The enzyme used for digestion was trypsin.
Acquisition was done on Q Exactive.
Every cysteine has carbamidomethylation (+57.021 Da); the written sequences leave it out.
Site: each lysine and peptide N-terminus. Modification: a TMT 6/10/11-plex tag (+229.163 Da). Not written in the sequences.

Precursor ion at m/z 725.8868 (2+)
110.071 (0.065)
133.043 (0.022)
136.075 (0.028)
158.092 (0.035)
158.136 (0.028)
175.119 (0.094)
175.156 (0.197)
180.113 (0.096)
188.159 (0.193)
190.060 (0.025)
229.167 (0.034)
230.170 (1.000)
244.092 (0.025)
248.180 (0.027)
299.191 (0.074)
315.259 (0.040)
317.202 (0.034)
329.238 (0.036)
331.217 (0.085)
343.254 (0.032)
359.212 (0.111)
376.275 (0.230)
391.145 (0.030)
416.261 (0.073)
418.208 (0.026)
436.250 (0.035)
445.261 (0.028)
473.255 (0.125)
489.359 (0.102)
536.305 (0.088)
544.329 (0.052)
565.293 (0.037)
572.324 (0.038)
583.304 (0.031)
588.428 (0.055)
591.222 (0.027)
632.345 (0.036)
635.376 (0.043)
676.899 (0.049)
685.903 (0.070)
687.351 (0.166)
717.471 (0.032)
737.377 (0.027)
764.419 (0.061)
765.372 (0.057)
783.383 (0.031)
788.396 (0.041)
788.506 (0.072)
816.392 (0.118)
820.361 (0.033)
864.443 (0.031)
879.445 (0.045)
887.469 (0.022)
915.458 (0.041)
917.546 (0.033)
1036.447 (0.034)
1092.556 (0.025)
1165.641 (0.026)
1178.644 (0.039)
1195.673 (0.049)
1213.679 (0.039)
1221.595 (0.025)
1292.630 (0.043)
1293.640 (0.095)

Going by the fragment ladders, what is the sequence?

Precursor m/z 725.8868 at 2+ works out to 1449.759 Da neutral mass.

In the y series, reading runs from the C-terminus and begins at water plus a proton (19.018):
y1 376.275: +357.257 = K(+229.16)
y2 536.305: +160.030 = C(+57.02)
y3 635.376: +99.071 = V
y4 764.419: +129.043 = E
y5 879.445: +115.026 = D
y7 1092.556: +213.111 = perhaps G + R, or N + V (order unknown)
Difference between MH+ and the last y ion: 358.21 = E with the terminal +229.16

Series: b; read from: N-terminus; start: a proton (1.007):
b1 359.212: +358.205 = E with the terminal +229.16
b2 473.255: +114.043 = N
b3 572.324: +99.069 = V
b4 687.351: +115.027 = D
b5 816.392: +129.041 = E
b6 915.458: +99.066 = V
How far from the last b ion to MH+ minus water? 517.30 = perhaps C(+57.02) + K(+229.16) (order unknown)

Matched to ENVDEVCK, 1449.754 Da calc.

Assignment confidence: 99%
Peaks accounted for: 133.043 imm. C(cam); 230.170 cleaved tag; 331.217 a1; 359.212 b1; 376.275 y1; 445.261 a2; 473.255 b2; 536.305 y2; 544.329 a3; 572.324 b3; 635.376 y3; 687.351 b4; 764.419 y4; 788.396 a5; 816.392 b5; 879.445 y5; 887.469 a6; 915.458 b6; 1092.556 y7